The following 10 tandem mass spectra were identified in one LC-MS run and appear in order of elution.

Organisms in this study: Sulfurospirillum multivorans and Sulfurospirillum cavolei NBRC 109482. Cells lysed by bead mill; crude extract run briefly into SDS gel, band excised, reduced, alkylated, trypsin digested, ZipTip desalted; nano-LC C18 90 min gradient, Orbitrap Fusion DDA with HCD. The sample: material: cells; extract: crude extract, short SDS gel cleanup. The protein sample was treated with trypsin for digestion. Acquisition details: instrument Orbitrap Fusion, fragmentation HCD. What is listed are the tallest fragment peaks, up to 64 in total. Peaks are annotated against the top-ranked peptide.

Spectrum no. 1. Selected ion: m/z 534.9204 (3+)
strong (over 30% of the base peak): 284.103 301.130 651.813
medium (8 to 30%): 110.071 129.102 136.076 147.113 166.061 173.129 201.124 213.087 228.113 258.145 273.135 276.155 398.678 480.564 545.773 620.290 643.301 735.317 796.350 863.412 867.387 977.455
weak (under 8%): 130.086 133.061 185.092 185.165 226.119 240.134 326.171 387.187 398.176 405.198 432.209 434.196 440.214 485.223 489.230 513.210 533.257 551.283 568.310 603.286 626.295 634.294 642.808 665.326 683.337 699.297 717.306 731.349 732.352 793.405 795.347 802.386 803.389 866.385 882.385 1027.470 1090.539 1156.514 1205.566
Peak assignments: 147.113: y(1), 276.155: y(2), 405.198: y(3), 533.257: y(5), 620.290: y(6), 735.317: y(7), 863.412: y(8), 432.209: y(8)++, 977.455: y(9), 489.230: y(9)++, 1090.539: y(10), 545.773: y(10)++, 1205.566: y(11), 603.286: y(11)++, 651.813: y(12)++, 480.564: y(13)+++, 301.130: b(2), 513.210: b(4), 626.295: b(5), 129.102: y(1)-H2O, 130.086: y(1)-NH3, 258.145: y(2)-H2O, 387.187: y(3)-H2O, 717.306: y(7)-H2O, 642.808: y(12)-H2O++, 643.301: y(12)-NH3++, 273.135: a(2), 185.092: int PD-CO, 213.087: int PD, 326.171: int PDI, 440.214: int PDIN, 568.310: int PDINK, 683.337: int PDINKD, 110.071: H immonium, 136.076: Y immonium
Peptide call: YHPDINKDSGAEEK - very high, 99%
Monoisotopic mass: 1601.7322 Da | Mass error: +4.5 ppm | From protein: Curved DNA-binding protein CbpA (cbpA, A0AA86AMX5) | Taxon: Sulfurospirillum multivorans

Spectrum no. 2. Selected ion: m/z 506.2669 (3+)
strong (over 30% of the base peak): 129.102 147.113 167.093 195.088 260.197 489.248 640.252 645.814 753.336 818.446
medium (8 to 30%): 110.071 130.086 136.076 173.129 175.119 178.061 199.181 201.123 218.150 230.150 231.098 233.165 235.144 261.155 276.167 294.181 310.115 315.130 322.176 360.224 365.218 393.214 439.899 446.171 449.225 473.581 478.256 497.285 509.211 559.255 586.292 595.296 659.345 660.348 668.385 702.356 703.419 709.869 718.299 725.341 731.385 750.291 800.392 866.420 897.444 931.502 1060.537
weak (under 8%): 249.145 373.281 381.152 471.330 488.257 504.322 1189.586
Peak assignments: 147.113: y(1), 218.150: y(2), 1060.537: y(9), 1189.586: y(10), 595.296: y(10)++, 645.814: y(11)++, 702.356: y(12)++, 129.102: y(1)-H2O, 130.086: y(1)-NH3, 201.123: y(2)-NH3, 586.292: y(10)-H2O++, 199.181: a(2)
Peptide call: IITENQKDLDEAK - very high, 99%
Monoisotopic mass: 1515.7781 Da | Mass error: +0.5 ppm | From protein: Gamma-glutamyl phosphate reductase (proA, A0AA86DZK0) | Taxon: Sulfurospirillum multivorans
Another precursor seems to contribute: GHDAQMILK, charge 2, m/z 506.77; its peaks: 195.088: b(2), 260.197: y(2), 310.115: b(3), 373.281: y(3), 381.152: b(4), 504.322: y(4), 509.211: b(5), 640.252: b(6), 703.419: y(6), 753.336: b(7), 818.446: y(7), 866.420: b(8)

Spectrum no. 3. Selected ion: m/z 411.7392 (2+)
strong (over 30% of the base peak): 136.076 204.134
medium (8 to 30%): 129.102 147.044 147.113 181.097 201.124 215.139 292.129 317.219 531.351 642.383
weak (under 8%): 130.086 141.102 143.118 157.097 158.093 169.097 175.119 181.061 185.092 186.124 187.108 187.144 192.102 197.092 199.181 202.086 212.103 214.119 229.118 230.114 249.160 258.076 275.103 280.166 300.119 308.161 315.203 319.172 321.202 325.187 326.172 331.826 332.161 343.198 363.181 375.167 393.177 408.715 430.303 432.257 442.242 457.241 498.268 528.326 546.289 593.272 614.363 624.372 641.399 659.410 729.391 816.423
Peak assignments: 147.113: y(1), 204.134: y(2), 317.219: y(3), 430.303: y(4), 531.351: y(5), 659.410: y(6), 292.129: b(2), 393.177: b(3), 129.102: y(1)-H2O, 130.086: y(1)-NH3, 186.124: y(2)-H2O, 187.108: y(2)-NH3, 641.399: y(6)-H2O, 642.383: y(6)-NH3, 321.202: y(6)-H2O++, 275.103: b(2)-NH3, 375.167: b(3)-H2O, 187.144: int TI-CO, 212.103: int QT-H2O, 215.139: int TI, 230.114: int QT, 325.187: int QTI-H2O, 343.198: int QTI, 136.076: Y immonium
Peptide call: YQTIIGK - very high, 99%
Monoisotopic mass: 821.4647 Da | Mass error: -1.0 ppm | From protein: Bifunctional protein GlmU (glmU, A0AA86DXZ7) | Taxon: Sulfurospirillum multivorans

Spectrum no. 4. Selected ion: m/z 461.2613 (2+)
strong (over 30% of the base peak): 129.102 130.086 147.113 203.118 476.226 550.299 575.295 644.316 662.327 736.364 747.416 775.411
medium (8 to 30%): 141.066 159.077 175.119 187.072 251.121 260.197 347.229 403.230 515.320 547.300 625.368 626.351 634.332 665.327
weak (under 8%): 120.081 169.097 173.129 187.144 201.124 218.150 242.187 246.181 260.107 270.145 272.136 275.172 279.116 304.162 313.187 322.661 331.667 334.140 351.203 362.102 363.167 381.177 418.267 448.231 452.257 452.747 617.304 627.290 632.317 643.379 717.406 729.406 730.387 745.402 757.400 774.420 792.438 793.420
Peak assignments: 147.113: y(1), 260.197: y(2), 347.229: y(3), 272.136: b(2), 476.226: b(4), 575.295: b(5), 662.327: b(6), 331.667: b(6)++, 775.411: b(7), 129.102: y(1)-H2O, 130.086: y(1)-NH3, 242.187: y(2)-H2O, 644.316: b(6)-H2O, 322.661: b(6)-H2O++, 757.400: b(7)-H2O, 448.231: a(4), 547.300: a(5), 634.332: a(6), 747.416: a(7), 452.257: precursor-H2O++, 452.747: precursor-NH3++, 173.129: int SL-CO, 201.124: int SL, 120.081: F immonium
Peptide call: RDGFVSLK - very high, 99%
Monoisotopic mass: 920.5080 Da | Mass error: +0.1 ppm | From protein: Chaperone protein HtpG (htpG, A0AA86AMI3) | Taxon: Sulfurospirillum multivorans
Another precursor seems to contribute: GEADFVER, charge 2, m/z 461.72; its peaks: 175.119: y(1), 187.072: b(2), 304.162: y(2), 403.230: y(3), 550.299: y(4), 665.327: y(5), 736.364: y(6)

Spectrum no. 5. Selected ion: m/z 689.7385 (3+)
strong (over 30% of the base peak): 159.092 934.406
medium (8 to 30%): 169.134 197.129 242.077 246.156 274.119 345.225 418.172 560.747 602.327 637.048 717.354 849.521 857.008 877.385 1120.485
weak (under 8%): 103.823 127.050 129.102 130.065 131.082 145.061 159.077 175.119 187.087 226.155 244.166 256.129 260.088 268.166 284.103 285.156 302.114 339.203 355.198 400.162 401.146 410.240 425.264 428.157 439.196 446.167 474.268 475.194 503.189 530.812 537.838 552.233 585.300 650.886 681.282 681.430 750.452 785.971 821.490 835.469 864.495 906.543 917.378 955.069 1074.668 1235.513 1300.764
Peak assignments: 244.166: y(2), 681.430: y(7), 849.521: y(9), 425.264: y(9)++, 1074.668: y(11), 537.838: y(11)++, 1300.764: y(13), 650.886: y(13)++, 750.452: y(15)++, 785.971: y(16)++, 821.490: y(17)++, 857.008: y(18)++, 906.543: y(19)++, 955.069: y(20)++, 637.048: y(20)+++, 159.077: b(2), 256.129: b(3), 355.198: b(4), 864.495: b(10), 129.102: y(1)-H2O, 226.155: y(2)-H2O, 131.082: a(2)
Peptide call: SAPVAAAAKPEPKPAPVVAAPK - very high, 99%
Monoisotopic mass: 2066.1888 Da | Mass error: +2.3 ppm | From protein: Outer membrane peptidoglycan-binding protein (SMUL_2633, A0AA86ANZ5) | Taxon: Sulfurospirillum multivorans
Another precursor seems to contribute: GSDWGC(+57.02)DQEVAR, charge 2, m/z 690.29; its peaks: 145.061: b(2), 175.119: y(1), 246.156: y(2), 260.088: b(3), 345.225: y(3), 446.167: b(4), 474.268: y(4), 503.189: b(5), 602.327: y(5), 717.354: y(6), 877.385: y(7), 934.406: y(8), 1120.485: y(9), 1235.513: y(10)

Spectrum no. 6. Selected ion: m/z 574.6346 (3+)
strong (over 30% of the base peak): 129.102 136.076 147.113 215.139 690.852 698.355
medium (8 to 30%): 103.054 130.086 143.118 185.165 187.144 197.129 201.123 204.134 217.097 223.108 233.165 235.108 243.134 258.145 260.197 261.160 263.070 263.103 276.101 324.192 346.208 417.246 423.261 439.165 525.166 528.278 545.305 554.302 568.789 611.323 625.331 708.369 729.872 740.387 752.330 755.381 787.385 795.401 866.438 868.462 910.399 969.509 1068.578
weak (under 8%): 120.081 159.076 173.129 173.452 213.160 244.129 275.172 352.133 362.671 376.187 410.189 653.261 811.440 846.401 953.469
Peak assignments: 147.113: y(1), 204.134: y(2), 568.789: y(10)++, 625.331: y(11)++, 690.852: y(12)++, 740.387: y(13)++, 243.134: b(2), 129.102: y(1)-H2O, 130.086: y(1)-NH3, 324.192: b(3)-H2O, 215.139: a(2), 136.076: Y immonium
Peptide call: EIVMIDRYEGLAQGK - high, 85%
Monoisotopic mass: 1720.8818 Da | Mass error: +0.1 ppm | From protein: Malate dehydrogenase (mdh2, A0AA86ALJ6) | Taxon: Sulfurospirillum multivorans
Another precursor seems to contribute: FDM(+15.99)DKVTGISGMYLK, charge 3, m/z 574.28; its peaks: 260.197: y(2), 263.103: b(2), 423.261: y(3), 525.166: b(4), 554.302: y(4), 611.323: y(5), 653.261: b(5), 698.355: y(6), 752.330: b(6), 811.440: y(7), 868.462: y(8), 910.399: b(8), 969.509: y(9), 1068.578: y(10)

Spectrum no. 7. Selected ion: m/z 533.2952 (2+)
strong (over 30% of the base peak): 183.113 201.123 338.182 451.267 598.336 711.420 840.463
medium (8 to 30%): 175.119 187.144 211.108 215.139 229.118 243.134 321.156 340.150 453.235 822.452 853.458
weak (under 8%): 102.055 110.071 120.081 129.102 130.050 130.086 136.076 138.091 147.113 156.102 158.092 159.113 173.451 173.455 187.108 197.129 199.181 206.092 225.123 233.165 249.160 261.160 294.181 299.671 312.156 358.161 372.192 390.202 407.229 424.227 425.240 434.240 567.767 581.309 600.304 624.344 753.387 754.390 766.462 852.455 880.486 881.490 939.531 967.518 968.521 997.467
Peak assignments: 147.113: y(1), 215.139: b(2), 129.102: y(1)-H2O, 130.086: y(1)-NH3, 197.129: b(2)-H2O, 425.240: b(4)-H2O, 187.144: a(2), 102.055: E immonium, 120.081: F immonium
Peptide call: TLVESLFEK - high, 85%
Monoisotopic mass: 1064.5754 Da | Mass error: +0.4 ppm | From protein: dTDP-glucose 4,6-dehydratase (rfbB1, A0AA86AMZ8) | Taxon: Sulfurospirillum multivorans

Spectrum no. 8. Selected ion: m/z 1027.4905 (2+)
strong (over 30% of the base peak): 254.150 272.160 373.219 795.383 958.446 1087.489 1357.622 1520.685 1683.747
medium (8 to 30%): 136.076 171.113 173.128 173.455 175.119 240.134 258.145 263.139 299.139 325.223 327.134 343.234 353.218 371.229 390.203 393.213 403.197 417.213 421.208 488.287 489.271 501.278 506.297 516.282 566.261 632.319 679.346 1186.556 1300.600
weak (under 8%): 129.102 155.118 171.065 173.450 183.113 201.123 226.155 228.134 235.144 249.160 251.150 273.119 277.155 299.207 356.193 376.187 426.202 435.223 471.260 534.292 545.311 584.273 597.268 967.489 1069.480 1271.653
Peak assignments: 175.119: y(1), 373.219: y(3), 501.278: y(4), 632.319: y(5), 795.383: y(6), 958.446: y(7), 1087.489: y(8), 1186.556: y(9), 1300.600: y(10), 1357.622: y(11), 1520.685: y(12), 1683.747: y(13), 171.113: b(2), 272.160: b(3), 371.229: b(4), 534.292: b(5), 967.489: b(9), 356.193: y(3)-NH3, 1069.480: y(8)-H2O, 254.150: b(3)-H2O, 353.218: b(4)-H2O, 516.282: b(5)-H2O, 679.346: b(6)-H2O, 343.234: a(4), 506.297: a(5), 173.128: int TV-CO, 183.113: int TV-H2O, 201.123: int TV, 235.144: int VY-CO, 240.134: int GTV-H2O, 258.145: int GTV, 263.139: int VY, 299.139: int YY-CO, 327.134: int YY, 421.208: int GTVY, 426.202: int VYY, 136.076: Y immonium
Peptide call: IGTVYYGNVEYYMQPTR - very high, 99%
Monoisotopic mass: 2052.9615 Da | Mass error: +2.4 ppm

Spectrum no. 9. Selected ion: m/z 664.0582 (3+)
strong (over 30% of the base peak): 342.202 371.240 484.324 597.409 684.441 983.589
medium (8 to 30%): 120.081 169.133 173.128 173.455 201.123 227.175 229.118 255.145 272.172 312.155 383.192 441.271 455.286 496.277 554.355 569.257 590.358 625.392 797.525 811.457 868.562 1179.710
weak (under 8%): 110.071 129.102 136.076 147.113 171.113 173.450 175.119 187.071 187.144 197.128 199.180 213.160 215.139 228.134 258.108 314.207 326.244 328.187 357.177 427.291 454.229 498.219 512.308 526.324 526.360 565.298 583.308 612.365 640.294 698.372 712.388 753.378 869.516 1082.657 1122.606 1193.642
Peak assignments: 175.119: y(1), 272.172: y(2), 371.240: y(3), 484.324: y(4), 597.409: y(5), 684.441: y(6), 797.525: y(7), 868.562: y(8), 983.589: y(9), 1082.657: y(10), 1179.710: y(11), 590.358: y(11)++, 229.118: b(2), 342.202: b(3), 455.286: b(4), 554.355: b(5), 625.392: b(6), 811.457: b(8), 1122.606: b(11), 1193.642: b(12), 255.145: y(2)-NH3, 201.123: a(2), 314.207: a(3), 427.291: a(4), 526.360: a(5), 169.133: int PV-CO, 171.113: int VA, 187.071: int GE, 197.128: int PV, 199.180: int LL-CO, 213.160: int LV, 227.175: int LL, 228.134: int VAG, 258.108: int AGE, 312.155: int PVD, 326.244: int LLV, 357.177: int VAGE, 383.192: int GEPV, 441.271: int DLLV, 496.277: int PVDAL, 583.308: int PVDALS
Peptide call: LDLLVAGEPVDALSIIVPR - very high, 99%
Monoisotopic mass: 1989.1510 Da | Mass error: +0.9 ppm | From protein: Elongation factor 4 (lepA, A0AA86AJ50) | Taxon: Sulfurospirillum multivorans

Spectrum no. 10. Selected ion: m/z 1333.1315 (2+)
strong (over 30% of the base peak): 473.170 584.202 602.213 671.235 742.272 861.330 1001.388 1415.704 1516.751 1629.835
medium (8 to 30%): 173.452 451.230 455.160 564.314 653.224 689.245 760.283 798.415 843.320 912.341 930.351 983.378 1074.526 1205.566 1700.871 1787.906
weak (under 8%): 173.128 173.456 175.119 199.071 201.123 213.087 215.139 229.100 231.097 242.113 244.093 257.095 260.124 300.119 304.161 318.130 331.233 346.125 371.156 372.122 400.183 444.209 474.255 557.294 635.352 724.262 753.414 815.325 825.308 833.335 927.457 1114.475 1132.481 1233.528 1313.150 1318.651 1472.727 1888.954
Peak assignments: 175.119: y(1), 304.161: y(2), 451.230: y(3), 564.314: y(4), 635.352: y(5), 798.415: y(6), 927.457: y(7), 1074.526: y(8), 1205.566: y(9), 1318.651: y(10), 1415.704: y(11), 1516.751: y(12), 1629.835: y(13), 1700.871: y(14), 1787.906: y(15), 1888.954: y(16), 242.113: int SAT-H2O, 260.124: int SAT, 300.119: int TES-H2O, 318.130: int TES, 346.125: int DTE
Peptide call: C(+57.02)IDTESATSAITPIMFEYALFER - very high, 99%
Monoisotopic mass: 2664.2451 Da | Mass error: +1.2 ppm | From protein: Phosphate acetyltransferase (pta, A0AA86DY27) | Taxon: Sulfurospirillum multivorans